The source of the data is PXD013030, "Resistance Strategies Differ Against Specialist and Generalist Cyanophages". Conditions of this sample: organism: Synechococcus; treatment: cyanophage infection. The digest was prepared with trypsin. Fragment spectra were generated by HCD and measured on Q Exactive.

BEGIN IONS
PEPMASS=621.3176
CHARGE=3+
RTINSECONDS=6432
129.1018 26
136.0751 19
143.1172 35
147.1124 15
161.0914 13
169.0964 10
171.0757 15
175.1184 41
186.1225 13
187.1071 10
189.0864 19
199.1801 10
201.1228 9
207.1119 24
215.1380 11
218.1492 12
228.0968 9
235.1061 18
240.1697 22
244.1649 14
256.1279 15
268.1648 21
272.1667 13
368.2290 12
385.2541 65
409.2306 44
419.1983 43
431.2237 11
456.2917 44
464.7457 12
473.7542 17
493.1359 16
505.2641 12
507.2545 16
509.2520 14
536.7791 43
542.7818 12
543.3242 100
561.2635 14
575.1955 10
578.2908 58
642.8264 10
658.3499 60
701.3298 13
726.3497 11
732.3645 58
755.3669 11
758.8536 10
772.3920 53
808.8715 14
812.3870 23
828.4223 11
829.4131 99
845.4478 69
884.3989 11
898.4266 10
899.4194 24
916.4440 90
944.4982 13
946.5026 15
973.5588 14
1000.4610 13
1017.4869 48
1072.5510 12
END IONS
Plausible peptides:
  FSSK(cam)APGITSGNDSAPLR (55%)
  (cam)-FSSKAPGITSGNDSAPLR (15%)
Explained peaks for the leading candidate:
175.1184  y1
385.2541  y3
456.2917  y4
543.3242  y5
272.1667  y5++
658.3499  y6
772.3920  y7
829.4131  y8
916.4440  y9
1017.4869  y10
509.2520  y10++
642.8264  y13++
235.1061  b2
507.2545  b4
578.2908  b5
732.3645  b7
845.4478  b8
946.5026  b9
473.7542  b9++
368.2290  y3-NH3
755.3669  y7-NH3
812.3870  y8-NH3
898.4266  y9-H2O
899.4194  y9-NH3
1000.4610  y10-NH3
561.2635  b5-NH3
828.4223  b8-NH3
464.7457  b9-H2O++
207.1119  a2
161.0914  int. TS-CO
169.0964  int. AP
171.0757  int. TS-H2O
189.0864  int. TS
215.1380  int. IT
256.1279  int. SAP
268.1648  int. PGI
431.2237  int. SSK(cam)A